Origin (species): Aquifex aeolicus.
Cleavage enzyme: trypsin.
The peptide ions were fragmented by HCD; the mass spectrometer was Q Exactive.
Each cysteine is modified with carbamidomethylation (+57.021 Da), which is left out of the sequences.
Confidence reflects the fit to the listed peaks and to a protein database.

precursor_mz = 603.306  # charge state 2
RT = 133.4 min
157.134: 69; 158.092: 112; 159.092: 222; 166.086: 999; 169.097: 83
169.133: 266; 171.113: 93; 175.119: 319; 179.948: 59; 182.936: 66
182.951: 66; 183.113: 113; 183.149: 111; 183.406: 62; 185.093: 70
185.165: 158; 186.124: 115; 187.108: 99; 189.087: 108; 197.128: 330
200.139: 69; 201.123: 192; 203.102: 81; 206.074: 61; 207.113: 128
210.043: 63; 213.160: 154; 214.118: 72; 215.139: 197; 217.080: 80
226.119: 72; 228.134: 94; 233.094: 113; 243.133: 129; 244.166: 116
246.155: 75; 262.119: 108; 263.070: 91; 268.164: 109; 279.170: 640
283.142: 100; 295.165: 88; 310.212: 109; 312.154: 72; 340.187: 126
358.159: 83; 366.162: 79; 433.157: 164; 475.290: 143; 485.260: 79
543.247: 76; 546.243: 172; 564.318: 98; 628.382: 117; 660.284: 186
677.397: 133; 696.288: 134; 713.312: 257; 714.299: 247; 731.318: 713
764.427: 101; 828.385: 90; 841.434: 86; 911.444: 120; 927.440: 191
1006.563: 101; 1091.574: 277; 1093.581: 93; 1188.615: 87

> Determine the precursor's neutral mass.
It comes to 1204.597 Da, via (m/z − 1.00728) × 2.

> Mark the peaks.
y(1)+ +F 166.086, y(2)+ +L 279.170, y(4)+ +PV 475.290, b(2)+ +TS 189.087, b(4)+ +DE 433.157, b(5)+ +L 546.243, b(6)+ +N 660.284, b(7)+ +A 731.318, b(9)+ +PV 927.440, b(7)-H2O+ 713.312, b(7)-NH3+ 714.299, int(APV) 268.164, int(NAP) 283.142, int(PVL) 310.212, int(DEL) 358.159

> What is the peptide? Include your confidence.
TSDELNAPVLF
Probability: 0.99
Other contenders: none in contention

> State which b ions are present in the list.
b2, b4, b5, b6, b7 and b9.

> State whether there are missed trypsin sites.
No.